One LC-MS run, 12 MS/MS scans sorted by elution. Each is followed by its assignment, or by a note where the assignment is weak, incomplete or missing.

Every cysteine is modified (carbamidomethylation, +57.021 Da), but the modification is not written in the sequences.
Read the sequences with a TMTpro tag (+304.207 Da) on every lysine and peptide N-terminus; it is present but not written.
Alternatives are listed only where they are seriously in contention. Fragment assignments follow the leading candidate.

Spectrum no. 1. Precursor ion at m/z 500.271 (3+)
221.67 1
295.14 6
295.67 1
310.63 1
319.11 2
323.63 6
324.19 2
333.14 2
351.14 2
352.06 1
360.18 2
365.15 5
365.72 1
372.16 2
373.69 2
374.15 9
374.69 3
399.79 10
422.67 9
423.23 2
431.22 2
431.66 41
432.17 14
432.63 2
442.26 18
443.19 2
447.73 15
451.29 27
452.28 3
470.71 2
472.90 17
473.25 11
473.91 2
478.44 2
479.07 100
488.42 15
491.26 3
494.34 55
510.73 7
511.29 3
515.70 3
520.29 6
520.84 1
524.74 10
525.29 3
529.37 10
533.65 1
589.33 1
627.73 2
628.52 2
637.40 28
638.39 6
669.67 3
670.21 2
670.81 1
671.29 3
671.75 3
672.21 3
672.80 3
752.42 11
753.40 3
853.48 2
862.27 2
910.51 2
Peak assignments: 295.14 (b2++), 323.63 (b3++), 374.15 (b4++), 422.67 (b5-H2O++), 431.66 (b5++), 442.26 (b1), 443.19 (b1 13C), 451.29 (y1), 452.28 (y1 13C), 494.34 (parent-H2O+++), 524.74 (b6++), 529.37 (y6++), 637.40 (y2), 638.39 (y2 13C), 752.42 (y3), 753.40 (y3 13C), 853.48 (y4), 910.51 (y5)
Shortlist:
  HM(+15.99)GTDWK [99%]
Bonds covered: 6 of 6
Taxon: Streptomyces formicae
Residues whose order the peaks leave open: none

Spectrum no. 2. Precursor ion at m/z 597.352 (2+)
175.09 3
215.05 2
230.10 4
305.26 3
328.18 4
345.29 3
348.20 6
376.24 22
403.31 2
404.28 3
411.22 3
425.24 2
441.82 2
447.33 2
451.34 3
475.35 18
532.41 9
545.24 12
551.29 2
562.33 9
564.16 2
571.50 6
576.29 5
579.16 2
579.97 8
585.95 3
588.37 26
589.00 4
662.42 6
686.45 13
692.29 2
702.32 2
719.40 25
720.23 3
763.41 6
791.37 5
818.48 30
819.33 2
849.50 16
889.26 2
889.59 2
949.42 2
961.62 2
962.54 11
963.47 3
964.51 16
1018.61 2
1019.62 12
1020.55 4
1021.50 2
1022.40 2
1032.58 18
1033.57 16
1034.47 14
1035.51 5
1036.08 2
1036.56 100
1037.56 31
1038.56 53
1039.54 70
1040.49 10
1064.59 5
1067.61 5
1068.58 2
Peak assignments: 175.09 (y1), 328.18 (y3-NH3), 345.29 (y3), 348.20 (a1), 376.24 (b1), 447.33 (a2), 475.35 (b2), 532.41 (b3), 588.37 (parent-H2O++), 662.42 (y6), 686.45 (b5), 702.32 (y7-NH3), 719.40 (y7), 720.23 (y7 13C), 818.48 (y8), 819.33 (y8 13C), 849.50 (b6), 962.54 (b7), 963.47 (b7 13C), 1019.62 (b8), 1020.55 (b8 13C)
Shortlist:
  AVGPGYLGR [99%]
Bonds covered: 7 of 8
Taxon: Streptomyces formicae
Residues whose order the peaks leave open: P4-G5

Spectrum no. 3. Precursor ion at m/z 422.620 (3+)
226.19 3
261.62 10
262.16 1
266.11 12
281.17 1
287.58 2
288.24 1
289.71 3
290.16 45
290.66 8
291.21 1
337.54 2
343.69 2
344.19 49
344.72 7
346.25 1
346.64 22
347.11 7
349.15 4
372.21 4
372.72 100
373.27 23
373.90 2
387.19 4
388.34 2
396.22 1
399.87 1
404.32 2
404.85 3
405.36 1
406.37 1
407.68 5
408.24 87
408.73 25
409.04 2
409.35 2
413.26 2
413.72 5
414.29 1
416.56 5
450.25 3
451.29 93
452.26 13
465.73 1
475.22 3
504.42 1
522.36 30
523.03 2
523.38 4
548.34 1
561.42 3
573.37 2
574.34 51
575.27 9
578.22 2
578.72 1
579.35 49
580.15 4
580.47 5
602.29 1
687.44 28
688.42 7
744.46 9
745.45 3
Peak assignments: 226.19 (y1++), 261.62 (y2++), 290.16 (y3++), 344.19 (b4++), 346.64 (y4++), 372.72 (b5++), 408.24 (b6++), 451.29 (y1), 452.26 (y1 13C), 475.22 (b2), 522.36 (y2), 561.42 (y3-H2O), 574.34 (b3), 575.27 (b3 13C), 579.35 (y3), 580.15 (y3 13C), 687.44 (b4), 688.42 (b4 13C), 744.46 (b5), 745.45 (b5 13C)
Shortlist:
  VAVIGAK [80%]
  VAVLGAK [20%]

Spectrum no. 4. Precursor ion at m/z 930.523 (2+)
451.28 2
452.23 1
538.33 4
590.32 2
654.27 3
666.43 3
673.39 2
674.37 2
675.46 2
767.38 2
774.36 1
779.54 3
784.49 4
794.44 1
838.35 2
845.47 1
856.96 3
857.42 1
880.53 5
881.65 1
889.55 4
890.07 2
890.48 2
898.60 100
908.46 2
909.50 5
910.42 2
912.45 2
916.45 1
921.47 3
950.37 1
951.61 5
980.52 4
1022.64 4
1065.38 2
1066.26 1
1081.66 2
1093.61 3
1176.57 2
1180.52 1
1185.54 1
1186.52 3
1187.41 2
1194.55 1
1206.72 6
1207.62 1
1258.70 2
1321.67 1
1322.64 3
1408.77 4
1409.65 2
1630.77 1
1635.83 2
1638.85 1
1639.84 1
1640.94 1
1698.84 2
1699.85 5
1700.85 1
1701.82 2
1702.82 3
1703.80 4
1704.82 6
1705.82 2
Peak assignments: 451.28 (y1), 538.33 (y2), 654.27 (b3), 666.43 (y3), 767.38 (b4), 779.54 (y4), 880.53 (y5), 881.65 (y5 13C), 909.50 (b6), 910.42 (b6 13C), 921.47 (parent-H2O++), 951.61 (y6), 980.52 (b7), 1022.64 (y7), 1093.61 (y8), 1176.57 (b9-H2O), 1206.72 (y9), 1207.62 (y9 13C), 1322.64 (b10), 1408.77 (y11)
Shortlist:
  M(+15.99)SDLAAATLQSK [99%]
Bonds covered: 10 of 11
Residues whose order the peaks leave open: S2-D3

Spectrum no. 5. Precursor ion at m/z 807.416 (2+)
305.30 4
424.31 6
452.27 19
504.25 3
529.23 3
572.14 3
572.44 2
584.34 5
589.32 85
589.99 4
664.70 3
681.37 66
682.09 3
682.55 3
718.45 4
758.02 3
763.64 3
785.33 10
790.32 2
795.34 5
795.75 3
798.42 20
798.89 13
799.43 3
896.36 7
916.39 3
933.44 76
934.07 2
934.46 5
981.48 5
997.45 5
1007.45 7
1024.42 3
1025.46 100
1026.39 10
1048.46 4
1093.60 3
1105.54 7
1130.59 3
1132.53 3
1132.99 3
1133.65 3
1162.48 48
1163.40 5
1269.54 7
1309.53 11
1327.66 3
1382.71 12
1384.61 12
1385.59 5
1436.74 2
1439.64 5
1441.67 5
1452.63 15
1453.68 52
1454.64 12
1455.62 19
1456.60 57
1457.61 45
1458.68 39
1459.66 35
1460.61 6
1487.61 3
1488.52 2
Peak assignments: 424.31 (a1), 452.27 (b1), 589.32 (y5), 681.37 (b4), 718.45 (y6), 795.34 (b5), 798.42 (parent-H2O++), 896.36 (b6), 916.39 (y8-NH3), 933.44 (y8), 997.45 (a7), 1007.45 (b7-H2O), 1025.46 (b7), 1026.39 (b7 13C), 1048.46 (y9), 1162.48 (y11), 1163.40 (y11 13C), 1269.54 (b9), 1382.71 (b10), 1439.64 (b11)
Shortlist:
  FGGDNTEPFLGR [99%]
Bonds covered: 9 of 11
Taxon: Streptomyces formicae
Residues whose order the peaks leave open: P8-F9

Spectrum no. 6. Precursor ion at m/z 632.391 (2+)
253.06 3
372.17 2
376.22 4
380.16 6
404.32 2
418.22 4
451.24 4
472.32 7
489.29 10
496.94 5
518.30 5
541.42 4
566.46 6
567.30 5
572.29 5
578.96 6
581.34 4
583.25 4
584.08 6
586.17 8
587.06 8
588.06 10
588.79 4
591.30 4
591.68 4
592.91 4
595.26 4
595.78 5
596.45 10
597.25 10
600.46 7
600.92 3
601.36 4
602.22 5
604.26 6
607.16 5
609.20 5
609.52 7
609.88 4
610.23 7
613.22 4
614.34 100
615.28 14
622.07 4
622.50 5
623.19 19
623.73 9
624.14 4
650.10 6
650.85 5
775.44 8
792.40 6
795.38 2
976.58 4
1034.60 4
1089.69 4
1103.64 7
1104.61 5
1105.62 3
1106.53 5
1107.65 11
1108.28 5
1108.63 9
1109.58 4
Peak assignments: 376.22 (b1), 451.24 (y3), 489.29 (b2), 623.19 (parent-H2O++), 775.44 (y7), 795.38 (b6-H2O), 976.58 (b7), 1089.69 (b8)
Shortlist:
  AIPLGGYIR [90%]
Bonds covered: 5 of 8
Taxon: Streptomyces formicae
Residues whose order the peaks leave open: P3-G6

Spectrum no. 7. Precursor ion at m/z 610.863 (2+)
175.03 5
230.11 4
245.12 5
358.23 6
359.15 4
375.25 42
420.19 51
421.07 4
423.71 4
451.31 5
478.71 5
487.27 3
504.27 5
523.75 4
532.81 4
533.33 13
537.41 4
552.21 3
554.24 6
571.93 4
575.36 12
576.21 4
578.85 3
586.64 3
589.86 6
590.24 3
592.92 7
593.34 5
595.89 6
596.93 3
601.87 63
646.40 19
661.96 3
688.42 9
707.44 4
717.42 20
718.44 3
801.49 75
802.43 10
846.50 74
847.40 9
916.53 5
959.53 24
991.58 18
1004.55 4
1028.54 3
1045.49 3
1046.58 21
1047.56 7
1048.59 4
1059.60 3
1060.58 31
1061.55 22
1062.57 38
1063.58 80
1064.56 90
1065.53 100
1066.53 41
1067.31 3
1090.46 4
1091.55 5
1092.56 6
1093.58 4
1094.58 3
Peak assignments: 175.03 (y1), 245.12 (y2-NH3), 358.23 (y3-NH3), 375.25 (y3), 420.19 (b1), 421.07 (b1 13C), 487.27 (y4-NH3), 504.27 (y4), 533.33 (b2), 575.36 (y5), 576.21 (y5 13C), 601.87 (parent-H2O++), 646.40 (b3), 688.42 (y6), 717.42 (b4), 718.44 (b4 13C), 801.49 (y7), 802.43 (y7 13C), 846.50 (b5), 847.40 (b5 13C), 959.53 (b6), 1028.54 (b7-H2O), 1046.58 (b7), 1047.56 (b7 13C)
Shortlist:
  DLLAELSR [99%]
Bonds covered: 7 of 7
Residues whose order the peaks leave open: none

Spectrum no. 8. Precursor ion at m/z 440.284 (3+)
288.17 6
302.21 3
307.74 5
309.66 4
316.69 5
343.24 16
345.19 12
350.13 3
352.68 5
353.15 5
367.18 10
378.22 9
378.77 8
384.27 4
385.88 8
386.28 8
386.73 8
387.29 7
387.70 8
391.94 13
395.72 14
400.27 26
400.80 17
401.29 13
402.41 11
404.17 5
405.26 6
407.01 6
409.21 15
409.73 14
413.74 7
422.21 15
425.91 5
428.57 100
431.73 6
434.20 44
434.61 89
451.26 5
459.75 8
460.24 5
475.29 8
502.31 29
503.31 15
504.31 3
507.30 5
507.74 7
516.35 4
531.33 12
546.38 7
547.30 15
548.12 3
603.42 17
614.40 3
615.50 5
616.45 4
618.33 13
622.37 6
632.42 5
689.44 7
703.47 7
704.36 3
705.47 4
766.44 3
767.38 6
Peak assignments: 288.17 (y2), 400.27 (b6-H2O++), 409.21 (b6++), 434.61 (parent-H2O+++), 475.29 (b2), 502.31 (y4), 546.38 (b3), 603.42 (b4), 615.50 (y5)
Shortlist:
  GLAGTLTLLR [99%]
Bonds covered: 6 of 9
Taxon: Streptomyces formicae
Residues whose order the peaks leave open: G1-L2, T7-L8, L9-R10

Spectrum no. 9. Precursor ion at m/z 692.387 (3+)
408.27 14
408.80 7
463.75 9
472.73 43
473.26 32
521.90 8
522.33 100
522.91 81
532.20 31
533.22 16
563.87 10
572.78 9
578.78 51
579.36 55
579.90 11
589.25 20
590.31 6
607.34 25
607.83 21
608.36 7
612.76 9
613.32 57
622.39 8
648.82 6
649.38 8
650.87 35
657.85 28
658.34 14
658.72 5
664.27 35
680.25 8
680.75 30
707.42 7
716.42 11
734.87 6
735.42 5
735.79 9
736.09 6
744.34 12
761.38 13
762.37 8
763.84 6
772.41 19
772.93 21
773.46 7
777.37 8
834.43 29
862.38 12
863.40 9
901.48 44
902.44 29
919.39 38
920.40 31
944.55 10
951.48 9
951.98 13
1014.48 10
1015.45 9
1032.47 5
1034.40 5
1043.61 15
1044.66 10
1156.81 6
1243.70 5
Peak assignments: 532.20 (y4), 579.36 (b8++), 589.25 (y5), 590.31 (y5 13C), 607.34 (b9++), 648.82 (b10-H2O++), 657.85 (b10++), 680.75 (y13++), 716.42 (b4), 734.87 (b12-H2O++), 744.34 (y7-NH3 or b12++), 761.38 (y7), 762.37 (y7 13C), 772.93 (b13++), 862.38 (y8), 919.39 (y9), 944.55 (b6), 951.48 (b16++), 1032.47 (y10), 1043.61 (b7), 1044.66 (b7 13C), 1156.81 (b8)
Shortlist:
  VAQIVEVLGTDGGPPYR [99%]
Bonds covered: 9 of 16
Taxon: Streptomyces formicae
Residues whose order the peaks leave open: V1-I4, V5-E6, D11-G12, P14-Y16

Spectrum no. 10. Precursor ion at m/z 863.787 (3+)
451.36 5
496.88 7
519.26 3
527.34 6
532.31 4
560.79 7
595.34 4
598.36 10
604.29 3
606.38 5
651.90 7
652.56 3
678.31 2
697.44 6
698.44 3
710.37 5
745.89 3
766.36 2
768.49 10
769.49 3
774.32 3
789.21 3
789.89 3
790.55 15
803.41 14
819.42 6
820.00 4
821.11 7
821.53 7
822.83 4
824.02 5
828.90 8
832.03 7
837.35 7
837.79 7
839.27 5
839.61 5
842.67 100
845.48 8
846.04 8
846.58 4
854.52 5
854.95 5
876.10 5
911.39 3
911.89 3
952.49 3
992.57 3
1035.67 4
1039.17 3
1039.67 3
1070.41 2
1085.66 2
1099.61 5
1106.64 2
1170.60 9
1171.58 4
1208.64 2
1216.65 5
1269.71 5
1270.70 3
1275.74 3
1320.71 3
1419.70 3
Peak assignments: 527.34 (y4), 598.36 (y5), 606.38 (b3), 697.44 (y6), 698.44 (y6 13C), 768.49 (y7), 769.49 (y7 13C), 790.55 (y16-H2O++), 819.42 (b14++), 821.53 (y8-H2O), 839.61 (y8), 845.48 (b6), 876.10 (b15++), 952.49 (y9), 1085.66 (y22++), 1099.61 (y10), 1170.60 (y11), 1171.58 (y11 13C), 1269.71 (y12), 1270.70 (y12 13C), 1320.71 (b11)
Shortlist:
  DVSPAAM(+15.99)AGSLVAM(+15.99)LAAVASHQR [99%]
Bonds covered: 12 of 22
Taxon: Streptomyces formicae
Residues whose order the peaks leave open: V2-S3, P4-A6, M7-L11, S20-R23

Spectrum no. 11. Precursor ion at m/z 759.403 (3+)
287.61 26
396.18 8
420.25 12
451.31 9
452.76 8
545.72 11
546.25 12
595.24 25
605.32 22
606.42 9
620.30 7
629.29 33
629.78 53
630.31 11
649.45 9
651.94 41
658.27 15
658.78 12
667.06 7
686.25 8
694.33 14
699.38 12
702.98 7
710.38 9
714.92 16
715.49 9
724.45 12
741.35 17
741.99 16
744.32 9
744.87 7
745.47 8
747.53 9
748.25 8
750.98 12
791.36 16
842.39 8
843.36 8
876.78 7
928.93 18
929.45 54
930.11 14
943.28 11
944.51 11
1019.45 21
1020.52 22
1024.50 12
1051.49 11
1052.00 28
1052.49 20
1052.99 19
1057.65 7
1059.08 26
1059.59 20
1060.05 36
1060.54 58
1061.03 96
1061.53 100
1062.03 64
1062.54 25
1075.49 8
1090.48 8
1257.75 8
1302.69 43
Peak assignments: 287.61 (y4++), 420.25 (b1), 605.32 (b4), 606.42 (b4 13C), 620.30 (y11-H2O++), 629.78 (y11++), 658.78 (b10++), 791.36 (b5), 842.39 (y7-NH3), 929.45 (y17++), 1019.45 (b7), 1052.00 (b17++), 1090.48 (b8), 1257.75 (y11)
Shortlist:
  DGGAWLDALLTGLDENRR [90%]
Bonds covered: 8 of 17
Taxon: Streptomyces formicae
Residues whose order the peaks leave open: G2-A4, L6-D7, T11-D14, E15-R17

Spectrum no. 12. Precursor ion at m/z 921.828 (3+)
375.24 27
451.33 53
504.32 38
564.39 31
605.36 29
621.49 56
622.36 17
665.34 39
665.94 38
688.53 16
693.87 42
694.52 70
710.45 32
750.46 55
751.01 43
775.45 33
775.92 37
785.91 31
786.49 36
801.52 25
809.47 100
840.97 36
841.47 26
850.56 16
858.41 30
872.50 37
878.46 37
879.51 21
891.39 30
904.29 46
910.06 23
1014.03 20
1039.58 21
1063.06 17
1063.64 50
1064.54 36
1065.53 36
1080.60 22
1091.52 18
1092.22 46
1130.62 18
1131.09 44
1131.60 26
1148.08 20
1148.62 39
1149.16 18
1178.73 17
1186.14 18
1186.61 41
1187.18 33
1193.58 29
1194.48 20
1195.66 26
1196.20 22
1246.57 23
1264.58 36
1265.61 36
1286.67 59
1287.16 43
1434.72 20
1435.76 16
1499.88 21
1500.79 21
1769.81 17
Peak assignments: 375.24 (y3), 504.32 (y4 or b3), 605.36 (y5), 665.34 (b11++), 688.53 (b5), 693.87 (b12++), 750.46 (b13++), 785.91 (b14++), 801.52 (b6), 841.47 (b15-H2O++), 850.56 (b15++), 872.50 (b7), 878.46 (y7), 879.51 (y7 13C), 1064.54 (y8), 1130.62 (y20++ or b19++), 1193.58 (y9), 1194.48 (y9 13C), 1246.57 (y10-H2O), 1264.58 (y10), 1265.61 (y10 13C), 1434.72 (y12), 1435.76 (y12 13C), 1499.88 (b13), 1500.79 (b13 13C)
Shortlist:
  AGAALLASEQLGIAEWCLTETVR [99%]
Bonds covered: 11 of 22
Taxon: Streptomyces formicae
Residues whose order the peaks leave open: A1-L5, S8-L11, C17-L18, T19-E20, T21-R23

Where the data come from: Source organism: Streptomyces formicae. Recorded for this sample: material: whole-cell biomass; medium: SFM agar; time: 5 days growth. Digestion protease: trypsin. Spectra were acquired by CID fragmentation; the instrument was Orbitrap Eclipse. Low-resolution MS/MS; allow 0.5 m/z on fragment masses.